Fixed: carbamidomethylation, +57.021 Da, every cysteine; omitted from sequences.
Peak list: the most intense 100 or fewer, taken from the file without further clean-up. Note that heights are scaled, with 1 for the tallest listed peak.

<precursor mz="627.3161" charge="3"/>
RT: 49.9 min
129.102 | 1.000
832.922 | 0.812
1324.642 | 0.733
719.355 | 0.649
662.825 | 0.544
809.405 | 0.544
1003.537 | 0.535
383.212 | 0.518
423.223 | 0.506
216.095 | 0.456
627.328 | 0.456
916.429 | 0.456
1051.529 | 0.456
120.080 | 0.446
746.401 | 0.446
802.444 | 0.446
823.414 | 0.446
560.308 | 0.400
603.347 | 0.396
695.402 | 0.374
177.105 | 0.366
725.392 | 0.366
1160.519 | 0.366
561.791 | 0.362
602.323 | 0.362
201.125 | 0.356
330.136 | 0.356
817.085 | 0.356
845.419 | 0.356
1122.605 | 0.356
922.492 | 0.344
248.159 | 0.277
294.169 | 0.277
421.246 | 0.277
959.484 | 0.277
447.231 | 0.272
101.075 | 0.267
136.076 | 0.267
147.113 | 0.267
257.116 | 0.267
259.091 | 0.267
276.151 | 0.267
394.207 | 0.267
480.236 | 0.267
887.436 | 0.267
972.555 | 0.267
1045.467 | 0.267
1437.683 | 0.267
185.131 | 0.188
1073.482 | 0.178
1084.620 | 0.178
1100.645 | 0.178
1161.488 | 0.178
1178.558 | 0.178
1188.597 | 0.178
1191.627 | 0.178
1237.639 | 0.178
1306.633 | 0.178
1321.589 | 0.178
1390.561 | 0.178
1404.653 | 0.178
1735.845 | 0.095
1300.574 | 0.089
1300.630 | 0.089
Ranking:
1. SQNILSDAEIKEEFEK (prob. 0.99)
PTMs: none | Chemical formula: C81H130N20O31 | Monoisotopic mass: 1878.9211 Da | Error: +2.9 ppm | Backbone bonds with an ion: 11 of 15 | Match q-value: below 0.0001 | Observed mass: 1878.926 Da | Stretches of unproven order: S1-Q2, S6-D7, K11-E13
Identified fragments: 147.113 y1 +K; 276.151 y2 +E; 423.223 y3 +F; 809.405 y6 +KEE; 922.492 y7 +I; 1051.529 y8 +E; 561.791 y9++ +A; 1324.642 y11 +SD; 662.825 y11++; 1437.683 y12 +L; 719.355 y12++; 832.922 y14++ +NI; 216.095 b2 +SQ; 330.136 b3 +N; 129.102 y1-H2O; 1306.633 y11-H2O; 120.080 imm F

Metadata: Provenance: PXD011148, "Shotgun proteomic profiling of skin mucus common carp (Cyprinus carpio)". The origin of the sample is Cyprinus carpio. Mucus solubilized in urea/thiourea/CHAPS lysis buffer, sonicated; 1D SDS-PAGE, silver staining, in-gel trypsin digestion; nano-LC on a 25 cm PepMap C18 column, TripleTOF 5600+ with IDA library runs and SWATH quantification. Recorded for this sample: material: skin mucus; treatment: Ichthyophthirius multifiliis exposure by cohabitation; time: 9 days post-exposure; group: exposed 9 days. Digestion enzyme: trypsin. The instrument in this experiment was TripleTOF 5600.